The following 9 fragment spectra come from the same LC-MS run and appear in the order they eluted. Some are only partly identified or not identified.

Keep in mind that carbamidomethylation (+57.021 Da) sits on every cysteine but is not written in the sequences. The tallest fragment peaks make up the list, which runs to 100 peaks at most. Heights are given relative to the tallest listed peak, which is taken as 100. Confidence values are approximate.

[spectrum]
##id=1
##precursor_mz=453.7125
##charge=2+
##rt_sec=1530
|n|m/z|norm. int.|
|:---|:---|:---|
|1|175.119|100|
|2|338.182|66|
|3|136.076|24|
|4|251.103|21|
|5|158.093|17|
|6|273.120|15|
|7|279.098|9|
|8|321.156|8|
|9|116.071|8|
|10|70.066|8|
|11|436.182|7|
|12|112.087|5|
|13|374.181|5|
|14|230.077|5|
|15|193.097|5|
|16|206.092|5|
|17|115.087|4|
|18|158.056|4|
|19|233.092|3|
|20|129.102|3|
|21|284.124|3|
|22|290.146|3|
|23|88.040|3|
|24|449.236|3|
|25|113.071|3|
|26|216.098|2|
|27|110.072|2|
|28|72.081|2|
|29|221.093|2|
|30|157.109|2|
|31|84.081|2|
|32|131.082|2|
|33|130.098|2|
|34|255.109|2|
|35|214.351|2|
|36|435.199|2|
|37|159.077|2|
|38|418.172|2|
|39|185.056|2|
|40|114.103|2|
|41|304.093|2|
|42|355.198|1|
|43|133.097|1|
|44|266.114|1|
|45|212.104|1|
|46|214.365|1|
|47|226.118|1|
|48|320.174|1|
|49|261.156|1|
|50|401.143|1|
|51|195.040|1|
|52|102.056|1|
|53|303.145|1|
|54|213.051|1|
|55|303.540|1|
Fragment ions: y2+ +NK 261.16, y4+ +ST 449.24, b2+ +DN 230.08, y1-H2O+ 129.10, b2-NH3+ 213.05, a1+ 88.04, imm(V) 72.08, imm(K-NH3) 84.08, imm(E) 102.06
Top hit: DNVESTNK
Conf.: 90%
Lower-ranked matches: n/a
PTMs: none | Share of listed intensity explained: 5% | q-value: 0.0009

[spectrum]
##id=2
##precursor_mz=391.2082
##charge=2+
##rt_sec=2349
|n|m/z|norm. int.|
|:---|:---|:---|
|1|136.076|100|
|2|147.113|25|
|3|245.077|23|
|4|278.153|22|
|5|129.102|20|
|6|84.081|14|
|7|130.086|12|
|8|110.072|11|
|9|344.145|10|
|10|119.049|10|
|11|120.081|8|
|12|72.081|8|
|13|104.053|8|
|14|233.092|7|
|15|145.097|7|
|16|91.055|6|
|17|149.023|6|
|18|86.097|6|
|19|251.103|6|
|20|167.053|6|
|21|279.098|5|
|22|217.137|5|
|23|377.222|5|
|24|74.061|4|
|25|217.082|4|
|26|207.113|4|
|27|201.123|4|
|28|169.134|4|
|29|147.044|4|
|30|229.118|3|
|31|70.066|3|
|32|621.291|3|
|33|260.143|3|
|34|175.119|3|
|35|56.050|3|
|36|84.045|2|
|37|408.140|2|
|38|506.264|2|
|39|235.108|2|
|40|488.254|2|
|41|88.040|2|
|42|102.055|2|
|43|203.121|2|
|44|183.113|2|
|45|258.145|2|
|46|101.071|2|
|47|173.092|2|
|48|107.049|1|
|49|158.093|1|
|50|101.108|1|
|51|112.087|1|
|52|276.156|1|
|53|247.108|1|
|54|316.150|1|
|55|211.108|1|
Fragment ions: y1+ +K 147.11, y2+ +E 276.16, b2+ +TA 173.09, b5+ +SFV 506.26, y1-H2O+ 129.10, y1-NH3+ 130.09, y2-H2O+ 258.15, b5-H2O+ 488.25, a1+ 74.06, a2+ 145.10, imm(V) 72.08, imm(E-H2O) 84.05, imm(K-NH3) 84.08, imm(K) 101.11, imm(E) 102.06, imm(F) 120.08
Top hit: TASFVEK
Conf.: 75%
Lower-ranked matches: n/a

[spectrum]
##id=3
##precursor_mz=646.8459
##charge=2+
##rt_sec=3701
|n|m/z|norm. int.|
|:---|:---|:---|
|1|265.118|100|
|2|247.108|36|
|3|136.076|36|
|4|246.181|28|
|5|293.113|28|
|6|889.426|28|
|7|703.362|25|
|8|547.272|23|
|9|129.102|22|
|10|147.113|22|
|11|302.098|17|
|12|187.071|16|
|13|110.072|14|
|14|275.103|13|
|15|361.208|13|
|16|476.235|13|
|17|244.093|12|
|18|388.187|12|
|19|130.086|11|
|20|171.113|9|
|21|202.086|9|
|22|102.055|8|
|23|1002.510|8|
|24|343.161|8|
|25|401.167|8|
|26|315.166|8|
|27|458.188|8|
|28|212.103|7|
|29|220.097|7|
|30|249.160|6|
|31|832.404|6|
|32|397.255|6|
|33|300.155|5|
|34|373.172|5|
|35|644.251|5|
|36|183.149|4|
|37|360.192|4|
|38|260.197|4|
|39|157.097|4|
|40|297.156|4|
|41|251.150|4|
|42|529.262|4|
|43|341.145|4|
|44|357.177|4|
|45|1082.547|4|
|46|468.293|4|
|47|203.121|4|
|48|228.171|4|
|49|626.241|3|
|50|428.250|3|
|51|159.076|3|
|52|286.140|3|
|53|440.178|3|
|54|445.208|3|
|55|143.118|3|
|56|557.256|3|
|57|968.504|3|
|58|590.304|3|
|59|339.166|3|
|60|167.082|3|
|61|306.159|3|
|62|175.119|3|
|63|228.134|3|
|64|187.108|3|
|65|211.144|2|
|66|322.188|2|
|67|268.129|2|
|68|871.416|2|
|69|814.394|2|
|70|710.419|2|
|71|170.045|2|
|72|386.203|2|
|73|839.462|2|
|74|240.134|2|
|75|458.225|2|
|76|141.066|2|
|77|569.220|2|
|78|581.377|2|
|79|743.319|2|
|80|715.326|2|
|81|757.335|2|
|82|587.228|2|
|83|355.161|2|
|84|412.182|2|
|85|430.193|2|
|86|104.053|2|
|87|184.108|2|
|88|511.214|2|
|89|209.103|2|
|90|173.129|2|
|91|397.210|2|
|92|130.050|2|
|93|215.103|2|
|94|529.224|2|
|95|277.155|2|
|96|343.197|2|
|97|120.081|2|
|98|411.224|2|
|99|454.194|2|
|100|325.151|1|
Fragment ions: y1+ +K 147.11, y2+ +L 260.20, y3+ +H 397.26, y4+ +A 468.29, y5+ +L 581.38, y6+ +E 710.42, y7+ +E 839.46, y8+ +E 968.50, y9+ +N 1082.55, y10++ +P 590.30, b2+ +LP 211.14, y1-H2O+ 129.10, y1-NH3+ 130.09, a2+ 183.15, imm(E) 102.06, imm(H) 110.07
Top hit: LPNEEELAHLK
Conf.: 90%
Lower-ranked matches: n/a
PTMs: none | Share of listed intensity explained: 15% | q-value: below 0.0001
Looks chimeric with: EYLGEGVADDVK (2+), giving y2+ 246.18, b2+ 293.11, y3+ 361.21, y4+ 476.24, y5+ 547.27, y7+ 703.36, y8+ 832.40, y9+ 889.43, y10+ 1002.51

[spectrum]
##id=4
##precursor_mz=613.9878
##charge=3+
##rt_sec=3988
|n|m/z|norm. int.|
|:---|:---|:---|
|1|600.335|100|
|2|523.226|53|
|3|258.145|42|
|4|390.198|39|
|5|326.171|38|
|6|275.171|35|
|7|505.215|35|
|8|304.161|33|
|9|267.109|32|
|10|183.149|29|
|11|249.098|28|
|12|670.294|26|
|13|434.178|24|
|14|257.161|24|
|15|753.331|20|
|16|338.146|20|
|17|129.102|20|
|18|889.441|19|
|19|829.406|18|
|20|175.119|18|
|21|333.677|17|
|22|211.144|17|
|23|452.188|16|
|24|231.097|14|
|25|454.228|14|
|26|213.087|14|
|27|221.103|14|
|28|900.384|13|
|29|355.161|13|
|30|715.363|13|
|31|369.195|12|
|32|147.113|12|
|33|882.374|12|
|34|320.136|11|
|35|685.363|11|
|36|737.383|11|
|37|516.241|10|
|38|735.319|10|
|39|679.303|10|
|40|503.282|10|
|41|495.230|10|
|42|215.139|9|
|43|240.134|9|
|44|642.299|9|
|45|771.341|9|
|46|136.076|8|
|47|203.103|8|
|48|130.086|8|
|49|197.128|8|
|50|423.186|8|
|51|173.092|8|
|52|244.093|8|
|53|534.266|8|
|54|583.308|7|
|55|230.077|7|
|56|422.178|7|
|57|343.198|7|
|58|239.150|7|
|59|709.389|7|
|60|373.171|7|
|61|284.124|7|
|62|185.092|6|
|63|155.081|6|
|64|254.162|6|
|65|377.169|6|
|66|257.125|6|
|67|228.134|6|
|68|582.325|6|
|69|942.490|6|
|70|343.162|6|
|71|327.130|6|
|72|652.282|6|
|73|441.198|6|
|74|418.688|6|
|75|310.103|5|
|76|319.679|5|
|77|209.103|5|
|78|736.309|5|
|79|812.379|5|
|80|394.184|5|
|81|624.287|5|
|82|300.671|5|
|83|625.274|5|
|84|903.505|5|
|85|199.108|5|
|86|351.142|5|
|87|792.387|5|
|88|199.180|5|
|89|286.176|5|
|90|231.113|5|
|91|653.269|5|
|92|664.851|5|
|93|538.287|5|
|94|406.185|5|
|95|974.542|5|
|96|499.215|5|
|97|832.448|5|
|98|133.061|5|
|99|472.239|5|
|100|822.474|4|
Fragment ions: y1+ +R 175.12, y2+ +E 304.16, y4+ +PD 516.24, y5+ +Y 679.30, y6+ +L 792.39, y7+ +P 889.44, b2+ +RP 254.16, b4+ +HF 538.29, b5++ +Q 333.68, b6+ +A 737.38, b6++ 369.20, y4-NH3+ 499.22, a6+ 709.39, imm(Y) 136.08
Top hit: RPHFQALTPLYPDER
Conf.: 90%
Lower-ranked matches: n/a
PTMs: none | Share of listed intensity explained: 13% | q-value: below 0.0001
Looks chimeric with: EHANAFTELNDPIDQK (3+), giving y1+ 147.11, b2+ 267.11, y2+ 275.17, b3+ 338.15, y3+ 390.20, b4+ 452.19, y4+ 503.28, b5+ 523.23, y5+ 600.34, b6+ 670.29, y6+ 715.36, b7+ 771.34, y7+ 829.41, b8+ 900.38, y8+ 942.49

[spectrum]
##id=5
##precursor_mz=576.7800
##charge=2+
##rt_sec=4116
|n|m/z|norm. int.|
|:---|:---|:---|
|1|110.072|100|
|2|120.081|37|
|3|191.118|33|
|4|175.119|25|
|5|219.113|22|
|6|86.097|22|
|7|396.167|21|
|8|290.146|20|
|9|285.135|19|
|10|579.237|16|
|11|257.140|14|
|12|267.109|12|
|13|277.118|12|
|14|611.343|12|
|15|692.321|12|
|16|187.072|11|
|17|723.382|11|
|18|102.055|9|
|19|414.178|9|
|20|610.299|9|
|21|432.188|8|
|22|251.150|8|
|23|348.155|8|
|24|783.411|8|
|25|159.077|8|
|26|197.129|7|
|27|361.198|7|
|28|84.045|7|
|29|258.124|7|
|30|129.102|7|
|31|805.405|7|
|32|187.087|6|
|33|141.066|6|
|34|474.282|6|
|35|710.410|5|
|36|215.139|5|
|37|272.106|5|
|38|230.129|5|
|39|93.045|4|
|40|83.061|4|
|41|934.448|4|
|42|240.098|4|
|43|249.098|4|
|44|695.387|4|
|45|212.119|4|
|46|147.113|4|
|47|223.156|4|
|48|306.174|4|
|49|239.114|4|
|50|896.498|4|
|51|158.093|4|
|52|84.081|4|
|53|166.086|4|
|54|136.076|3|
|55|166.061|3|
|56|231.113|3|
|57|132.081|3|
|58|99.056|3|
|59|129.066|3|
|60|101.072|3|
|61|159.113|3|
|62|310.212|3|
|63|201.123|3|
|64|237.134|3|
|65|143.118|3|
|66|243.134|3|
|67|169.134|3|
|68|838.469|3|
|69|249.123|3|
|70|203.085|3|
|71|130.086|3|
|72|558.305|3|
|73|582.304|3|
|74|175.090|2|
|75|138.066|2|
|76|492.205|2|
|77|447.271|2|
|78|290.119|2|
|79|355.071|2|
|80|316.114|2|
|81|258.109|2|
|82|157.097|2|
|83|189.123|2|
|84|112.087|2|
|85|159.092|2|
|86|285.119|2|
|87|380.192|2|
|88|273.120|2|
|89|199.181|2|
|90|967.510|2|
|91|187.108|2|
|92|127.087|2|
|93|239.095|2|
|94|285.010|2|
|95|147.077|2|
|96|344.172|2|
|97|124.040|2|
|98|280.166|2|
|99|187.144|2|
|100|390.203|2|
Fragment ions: y1+ +R 175.12, y2+ +D 290.15, y4+ +SD 492.21, y5+ +S 579.24, y5++ 290.12, y6+ +I 692.32, y7+ +L 805.41, y8+ +E 934.45, b2+ +AF 219.11, b3+ +E 348.16, y1-NH3+ 158.09, y2-NH3+ 273.12, a2+ 191.12, int FEL 390.20, imm(E-H2O) 84.05, imm(L/I) 86.10, imm(E) 102.06, imm(R-NH3) 112.09, imm(F) 120.08
Top hit: AFELISSDDR
Conf.: 99%
Lower-ranked matches: n/a
PTMs: none | Share of listed intensity explained: 33% | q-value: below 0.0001

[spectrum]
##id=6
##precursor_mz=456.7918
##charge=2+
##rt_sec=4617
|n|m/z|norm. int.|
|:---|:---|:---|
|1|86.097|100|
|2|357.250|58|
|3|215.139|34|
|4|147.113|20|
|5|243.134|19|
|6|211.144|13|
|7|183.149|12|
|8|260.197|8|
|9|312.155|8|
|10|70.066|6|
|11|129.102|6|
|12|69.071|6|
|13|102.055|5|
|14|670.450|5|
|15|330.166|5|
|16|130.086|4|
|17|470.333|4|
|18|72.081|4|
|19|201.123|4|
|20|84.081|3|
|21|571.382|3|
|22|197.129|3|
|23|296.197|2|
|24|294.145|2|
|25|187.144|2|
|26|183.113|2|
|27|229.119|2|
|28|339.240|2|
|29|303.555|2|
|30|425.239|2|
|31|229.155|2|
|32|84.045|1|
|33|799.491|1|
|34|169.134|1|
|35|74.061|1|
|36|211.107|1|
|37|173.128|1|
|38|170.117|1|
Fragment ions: y1+ +K 147.11, y2+ +L 260.20, y3+ +P 357.25, y4+ +I 470.33, y5+ +T 571.38, y6+ +V 670.45, y7+ +E 799.49, b2+ +IE 243.13, y1-H2O+ 129.10, y1-NH3+ 130.09, y3-H2O+ 339.24, b4-H2O+ 425.24, a2+ 215.14, int VT-CO 173.13, int VT-H2O 183.11, int IP-CO 183.15, int VT 201.12, int EV-H2O 211.11, int IP 211.14, int EV 229.12, int EVT-H2O 312.16, int EVT 330.17, imm(P) 70.07, imm(V) 72.08, imm(T) 74.06, imm(E-H2O) 84.05, imm(K-NH3) 84.08, imm(L/I) 86.10, imm(E) 102.06
Top hit: IEVTIPLK
Conf.: 99%
Lower-ranked matches: n/a
PTMs: none | Share of listed intensity explained: 94% | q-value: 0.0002

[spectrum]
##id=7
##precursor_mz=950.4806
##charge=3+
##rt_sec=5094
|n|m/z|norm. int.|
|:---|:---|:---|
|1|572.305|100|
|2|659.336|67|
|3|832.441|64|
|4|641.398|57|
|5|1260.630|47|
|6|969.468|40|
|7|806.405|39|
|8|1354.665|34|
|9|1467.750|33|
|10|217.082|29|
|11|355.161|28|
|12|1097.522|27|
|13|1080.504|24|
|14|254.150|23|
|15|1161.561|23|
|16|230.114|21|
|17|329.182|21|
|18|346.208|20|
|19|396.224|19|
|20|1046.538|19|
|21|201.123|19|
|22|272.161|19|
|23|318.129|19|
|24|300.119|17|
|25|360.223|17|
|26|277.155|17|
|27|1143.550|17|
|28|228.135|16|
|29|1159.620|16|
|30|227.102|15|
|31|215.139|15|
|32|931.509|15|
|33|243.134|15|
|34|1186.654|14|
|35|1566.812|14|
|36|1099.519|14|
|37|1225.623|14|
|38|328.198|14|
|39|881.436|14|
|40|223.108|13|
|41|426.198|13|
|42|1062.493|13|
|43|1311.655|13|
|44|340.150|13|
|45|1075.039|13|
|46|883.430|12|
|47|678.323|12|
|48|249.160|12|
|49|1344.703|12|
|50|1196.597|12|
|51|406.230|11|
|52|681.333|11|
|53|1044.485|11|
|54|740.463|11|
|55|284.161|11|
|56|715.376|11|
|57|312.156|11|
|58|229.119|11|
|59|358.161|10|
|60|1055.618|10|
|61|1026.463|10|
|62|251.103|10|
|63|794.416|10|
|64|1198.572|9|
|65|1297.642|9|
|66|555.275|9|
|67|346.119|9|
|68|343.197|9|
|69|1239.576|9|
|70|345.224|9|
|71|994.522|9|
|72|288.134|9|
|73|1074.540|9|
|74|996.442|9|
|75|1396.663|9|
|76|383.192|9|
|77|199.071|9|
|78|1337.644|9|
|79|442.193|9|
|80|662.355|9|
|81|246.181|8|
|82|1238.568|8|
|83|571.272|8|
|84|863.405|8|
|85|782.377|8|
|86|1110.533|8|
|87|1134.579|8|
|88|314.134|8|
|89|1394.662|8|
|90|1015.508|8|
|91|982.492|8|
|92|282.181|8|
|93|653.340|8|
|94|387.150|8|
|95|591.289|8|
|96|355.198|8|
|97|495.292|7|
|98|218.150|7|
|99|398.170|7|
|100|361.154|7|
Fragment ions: y2+ +AK 218.15, y3+ +Q 346.21, y5+ +PE 572.31, y6+ +S 659.34, y7+ +F 806.41, y8+ +Y 969.47, y9+ +Q 1097.52, y10+ +V 1196.60, y11+ +T 1297.64, y12+ +G 1354.67, y13+ +L 1467.75, y14+ +V 1566.81, y19++ 1074.54, b3+ +AIS 272.16, y2-NH3+ 201.12, y3-H2O+ 328.20, y3-NH3+ 329.18, y5-NH3+ 555.28, y9-NH3+ 1080.50, y12-NH3+ 1337.64, b3-H2O+ 254.15, b4-H2O+ 383.19, b6-H2O+ 571.27, int SET-H2O 300.12, int SPE 314.13, int SET 318.13, int LTQ 343.20, int PEQ 355.16, int YFS 398.17, int PEQA 426.20, int SPEQ 442.19, y19++ isotope 1075.04
Top hit: AISETSLTQTNHVLGTVQYFSPEQAK
Conf.: 50%
Lower-ranked matches: ALSETSLTQTNHVLGTVQYFSPEQAK (confidence 50%)

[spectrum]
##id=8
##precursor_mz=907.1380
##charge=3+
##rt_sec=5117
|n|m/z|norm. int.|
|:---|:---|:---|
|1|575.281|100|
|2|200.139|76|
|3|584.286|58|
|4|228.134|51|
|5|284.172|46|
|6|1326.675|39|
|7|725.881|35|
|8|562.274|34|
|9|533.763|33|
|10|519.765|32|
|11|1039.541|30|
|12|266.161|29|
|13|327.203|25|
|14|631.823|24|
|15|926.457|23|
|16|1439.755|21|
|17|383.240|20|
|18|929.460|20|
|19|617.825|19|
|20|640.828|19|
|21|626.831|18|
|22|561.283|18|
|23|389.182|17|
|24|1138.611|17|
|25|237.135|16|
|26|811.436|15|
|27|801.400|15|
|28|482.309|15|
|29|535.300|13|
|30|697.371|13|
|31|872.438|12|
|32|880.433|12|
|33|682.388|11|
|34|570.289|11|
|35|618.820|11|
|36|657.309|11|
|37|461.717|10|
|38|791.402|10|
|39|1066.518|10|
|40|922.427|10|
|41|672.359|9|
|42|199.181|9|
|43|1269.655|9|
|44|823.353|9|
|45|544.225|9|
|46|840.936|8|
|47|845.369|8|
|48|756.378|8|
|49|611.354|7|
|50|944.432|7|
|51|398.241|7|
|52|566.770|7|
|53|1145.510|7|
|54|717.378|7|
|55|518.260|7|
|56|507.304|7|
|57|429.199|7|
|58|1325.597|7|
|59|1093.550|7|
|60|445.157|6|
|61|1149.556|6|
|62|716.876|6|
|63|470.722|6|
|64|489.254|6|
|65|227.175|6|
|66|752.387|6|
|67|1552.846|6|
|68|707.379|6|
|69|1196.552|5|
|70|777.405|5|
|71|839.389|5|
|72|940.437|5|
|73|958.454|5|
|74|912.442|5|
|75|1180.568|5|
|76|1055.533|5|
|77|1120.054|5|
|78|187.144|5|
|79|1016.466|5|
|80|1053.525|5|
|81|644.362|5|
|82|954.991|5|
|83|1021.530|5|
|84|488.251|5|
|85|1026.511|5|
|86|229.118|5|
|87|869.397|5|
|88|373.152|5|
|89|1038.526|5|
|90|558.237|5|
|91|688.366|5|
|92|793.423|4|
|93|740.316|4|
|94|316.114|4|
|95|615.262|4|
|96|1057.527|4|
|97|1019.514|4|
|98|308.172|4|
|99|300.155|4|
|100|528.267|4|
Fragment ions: y2+ +HK 284.17, y3+ +V 383.24, y4+ +V 482.31, y5+ +E 611.35, y6+ +A 682.39, y7+ +E 811.44, y8+ +D 926.46, y9+ +L 1039.54, y10+ +V 1138.61, y11+ +M 1269.66, y12+ +G 1326.68, y13+ +I 1439.76, y14+ +I 1552.85, b2+ +NI 228.13, b3+ +V 327.20, b4+ +A 398.24, b5+ +H 535.30, b6+ +H 672.36, b7+ +E 801.40, b8+ +A 872.44, b9+ +G 929.46, b10+ +H 1066.52, b10++ 533.76, b11++ +T 584.29, b12++ +I 640.83, b13++ +I 697.37, b14++ +G 725.88, b15++ +M 791.40, b16++ +V 840.94, b18++ +LD 954.99, b19++ +E 1019.51, y2-H2O+ 266.16, y7-H2O+ 793.42, y9-H2O+ 1021.53, b11-H2O+ 1149.56, b11-H2O++ 575.28, b12-H2O++ 631.82, b13-H2O++ 688.37, b14-H2O++ 716.88, a2+ 200.14, a5+ 507.30, a6+ 644.36, a10+ 1038.53, int II-CO 199.18, int II 227.18, int LD 229.12, int VH 237.14, int AEV 300.16, int VAH 308.17, int DEA 316.11, int LDEA 429.20, int DEAE 445.16, b14-H2O++ isotope 717.38
Top hit: NIVAHHEAGHTIIGMVLDEAEVVHK
Conf.: 99%
Lower-ranked matches: n/a
PTMs: none | Share of listed intensity explained: 70% | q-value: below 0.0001

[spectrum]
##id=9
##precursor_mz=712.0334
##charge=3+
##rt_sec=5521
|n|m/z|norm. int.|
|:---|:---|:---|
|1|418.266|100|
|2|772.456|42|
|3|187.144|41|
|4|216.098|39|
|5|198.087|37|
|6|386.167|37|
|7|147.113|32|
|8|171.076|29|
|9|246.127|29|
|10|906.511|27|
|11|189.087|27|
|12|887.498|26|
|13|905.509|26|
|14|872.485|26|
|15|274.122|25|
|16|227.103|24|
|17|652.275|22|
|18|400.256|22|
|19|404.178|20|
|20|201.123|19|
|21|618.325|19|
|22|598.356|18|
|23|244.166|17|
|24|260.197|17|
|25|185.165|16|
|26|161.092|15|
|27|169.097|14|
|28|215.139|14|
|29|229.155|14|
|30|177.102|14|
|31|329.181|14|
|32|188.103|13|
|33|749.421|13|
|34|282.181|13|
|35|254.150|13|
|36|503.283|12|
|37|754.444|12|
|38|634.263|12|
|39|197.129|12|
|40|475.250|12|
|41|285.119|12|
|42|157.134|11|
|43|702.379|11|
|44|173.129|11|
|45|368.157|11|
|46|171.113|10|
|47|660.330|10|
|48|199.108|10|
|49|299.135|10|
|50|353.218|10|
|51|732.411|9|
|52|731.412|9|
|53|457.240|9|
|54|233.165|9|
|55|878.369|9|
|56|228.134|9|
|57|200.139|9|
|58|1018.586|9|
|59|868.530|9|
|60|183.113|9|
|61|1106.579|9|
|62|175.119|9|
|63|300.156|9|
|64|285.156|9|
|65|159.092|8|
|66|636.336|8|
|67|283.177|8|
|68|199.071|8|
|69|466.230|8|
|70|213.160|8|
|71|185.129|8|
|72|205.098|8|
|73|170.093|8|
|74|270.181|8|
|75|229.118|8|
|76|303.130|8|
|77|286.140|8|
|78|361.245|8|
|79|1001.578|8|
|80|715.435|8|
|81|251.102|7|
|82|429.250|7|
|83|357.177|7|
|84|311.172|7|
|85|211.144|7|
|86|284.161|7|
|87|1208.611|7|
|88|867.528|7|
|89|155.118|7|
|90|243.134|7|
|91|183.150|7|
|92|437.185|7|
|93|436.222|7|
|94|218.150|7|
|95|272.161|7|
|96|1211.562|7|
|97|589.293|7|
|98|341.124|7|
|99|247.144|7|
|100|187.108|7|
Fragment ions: y1+ +K 147.11, y2+ +A 218.15, y4+ +EQ 475.25, y6+ +NI 702.38, y8+ +GL 872.49, b2+ +CI 274.12, b3+ +Y 437.19, b5+ +SQ 652.28, b7+ +PE 878.37, y2-H2O+ 200.14, y2-NH3+ 201.12, y3-NH3+ 329.18, y4-H2O+ 457.24, b5-H2O+ 634.26, a2+ 246.13
Top hit: CIYSQPEIASIGLNIEQAK
Conf.: 99%
Lower-ranked matches: n/a
PTMs: only the fixed ones | Share of listed intensity explained: 17% | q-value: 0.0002

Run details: Species sampled: Staphylococcus aureus. Digest: trypsin. The instrument in this experiment was Q Exactive HF.